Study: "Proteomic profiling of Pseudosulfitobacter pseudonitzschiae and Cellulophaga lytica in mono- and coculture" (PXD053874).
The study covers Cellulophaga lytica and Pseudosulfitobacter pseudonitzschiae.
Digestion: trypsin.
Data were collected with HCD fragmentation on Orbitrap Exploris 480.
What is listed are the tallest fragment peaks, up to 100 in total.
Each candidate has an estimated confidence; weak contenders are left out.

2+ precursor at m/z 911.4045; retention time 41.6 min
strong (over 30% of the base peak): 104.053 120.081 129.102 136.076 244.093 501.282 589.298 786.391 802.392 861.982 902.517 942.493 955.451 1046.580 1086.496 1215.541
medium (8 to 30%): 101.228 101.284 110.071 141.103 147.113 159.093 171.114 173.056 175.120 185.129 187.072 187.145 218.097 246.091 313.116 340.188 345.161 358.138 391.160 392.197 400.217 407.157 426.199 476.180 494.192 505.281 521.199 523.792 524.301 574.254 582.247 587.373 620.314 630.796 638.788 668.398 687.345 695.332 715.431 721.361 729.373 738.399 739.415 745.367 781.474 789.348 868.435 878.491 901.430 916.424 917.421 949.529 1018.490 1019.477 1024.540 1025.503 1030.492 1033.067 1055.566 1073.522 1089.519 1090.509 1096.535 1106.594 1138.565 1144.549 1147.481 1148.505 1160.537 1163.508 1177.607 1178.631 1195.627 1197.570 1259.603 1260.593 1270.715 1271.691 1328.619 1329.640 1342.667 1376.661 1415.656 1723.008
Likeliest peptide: DGAYSIEMSFTDLNMK
Estimated probability: 0.99
Runners-up: -
Formula: C78H120N18O28S2
Monoisotopic mass: 1820.7961 Da
Bonds covered: 13 of 15
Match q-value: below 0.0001
Neutral mass: 1820.794 Da
Ion assignments: y1 = 147.11, y3 = 392.20, y4 = 505.28, y5 = 620.31, y6 = 721.36, y7 = 868.44, y8 = 955.45, y9 = 1086.50, y10 = 1215.54, y11 = 1328.62, y12 = 1415.66, b2 = 173.06, b3 = 244.09, b4 = 407.16, b5 = 494.19, y1-H2O = 129.10, b5-H2O = 476.18, imm(M) = 104.05, imm(F) = 120.08, imm(Y) = 136.08
Likely also present: NMVTGAAQMDGAILVVAATDGPM[Oxidation]PQTR (3+), giving y1 = 175.12, b2 = 246.09, b3 = 345.16, y4 = 501.28, y6 = 745.37, y7 = 802.39, y8 = 917.42, y11 = 1160.54, y12 = 1259.60